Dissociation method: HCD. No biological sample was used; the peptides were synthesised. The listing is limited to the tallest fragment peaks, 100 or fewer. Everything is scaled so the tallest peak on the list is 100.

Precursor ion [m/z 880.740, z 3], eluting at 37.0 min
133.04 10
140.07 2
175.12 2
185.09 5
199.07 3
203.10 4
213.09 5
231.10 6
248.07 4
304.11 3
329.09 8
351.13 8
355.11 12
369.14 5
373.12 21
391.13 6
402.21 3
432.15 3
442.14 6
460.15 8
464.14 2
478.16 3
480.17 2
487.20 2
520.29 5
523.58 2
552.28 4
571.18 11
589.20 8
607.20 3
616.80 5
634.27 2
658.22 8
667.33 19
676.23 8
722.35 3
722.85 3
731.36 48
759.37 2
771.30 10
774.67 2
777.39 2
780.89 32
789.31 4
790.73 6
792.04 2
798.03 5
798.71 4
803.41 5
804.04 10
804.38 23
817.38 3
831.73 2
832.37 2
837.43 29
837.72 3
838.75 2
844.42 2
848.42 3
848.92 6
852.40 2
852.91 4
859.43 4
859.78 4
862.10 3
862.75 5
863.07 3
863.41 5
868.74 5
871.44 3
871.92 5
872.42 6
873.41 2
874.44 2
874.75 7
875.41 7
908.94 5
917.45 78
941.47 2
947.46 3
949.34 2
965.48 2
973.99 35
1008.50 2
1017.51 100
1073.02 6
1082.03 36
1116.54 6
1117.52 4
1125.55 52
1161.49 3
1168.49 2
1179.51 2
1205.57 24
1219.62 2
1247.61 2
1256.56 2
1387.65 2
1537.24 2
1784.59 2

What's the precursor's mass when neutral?
2639.198 Da, from (m/z − 1.00728) × 3.

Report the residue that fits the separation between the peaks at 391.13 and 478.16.
A difference of 87.03 is observed; it matches serine (S), residue mass 87.03.

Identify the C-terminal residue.
The residue is arginine (R).

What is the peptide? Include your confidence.
ETC(cam)SESLC(cam)LVQTERSGPGETPFR (99%)

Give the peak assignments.
immonium C(cam) at 133.04; y1+ at 175.12; a2+ at 203.10; b2-H2O+ at 213.09; b2+ at 231.10; int. C(cam)S at 248.07; int. SES at 304.11; b3-H2O+ at 373.12; b3+ at 391.13; y7++ at 402.21; b4-H2O+ at 460.15; int. C(cam)SES at 464.14; b4+ at 478.16; y4+ at 520.29; y10++ at 552.28; b5-H2O+ at 589.20; b5+ at 607.20; y11++ at 616.80; y12++ at 667.33; b6-H2O+ at 676.23; y13-H2O++ at 722.35; y13-NH3++ at 722.85; y13++ at 731.36; y14++ at 780.89; b7-H2O+ at 789.31; y7+ at 803.41; y21+++ at 804.04; y21+++ iso1 at 804.38; y15++ at 837.43; y22+++ at 837.72; y16-NH3++ at 908.94; y16++ at 917.45; y9+ at 947.46; b8-H2O+ at 949.34; y17-NH3++ at 965.48; y17++ at 973.99; y18-H2O++ at 1008.50; y18++ at 1017.51; y19-H2O++ at 1073.02; y19++ at 1082.03; y20-H2O++ at 1116.54; y20++ at 1125.55; b10-H2O+ at 1161.49; b10+ at 1179.51; y21++ at 1205.57